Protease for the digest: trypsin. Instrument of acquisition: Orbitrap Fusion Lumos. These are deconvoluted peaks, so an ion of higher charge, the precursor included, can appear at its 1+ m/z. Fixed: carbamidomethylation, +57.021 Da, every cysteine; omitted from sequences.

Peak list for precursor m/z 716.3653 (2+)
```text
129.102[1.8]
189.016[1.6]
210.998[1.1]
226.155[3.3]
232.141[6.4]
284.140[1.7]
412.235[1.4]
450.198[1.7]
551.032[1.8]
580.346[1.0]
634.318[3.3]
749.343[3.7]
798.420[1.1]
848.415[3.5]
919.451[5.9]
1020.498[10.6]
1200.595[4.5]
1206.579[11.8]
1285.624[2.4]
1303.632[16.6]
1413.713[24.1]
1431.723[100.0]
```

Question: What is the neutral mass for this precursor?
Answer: 1430.716 Da, obtained as 2 × (m/z − 1.00728).

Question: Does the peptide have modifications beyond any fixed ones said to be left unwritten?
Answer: Negative.

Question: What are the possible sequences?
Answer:
1. KPWTAVDTSVDGR, 0.99

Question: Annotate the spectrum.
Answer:
1431.723,parent
1303.632,y12
1206.579,y11
1020.498,y10
232.141,y2
919.451,y9
1200.595,b11
749.343,y7
848.415,y8
634.318,y6
226.155,b2
1285.624,y12-18
412.235,b3
798.420,b7

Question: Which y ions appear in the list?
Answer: y2, y6, y7, y8, y9, y10, y11 and y12.

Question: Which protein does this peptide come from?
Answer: Cation-independent mannose-6-phosphate receptor (IGF2R, P11717), residues 1104 to 1116.

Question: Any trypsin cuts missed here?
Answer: Missed cleavages: none.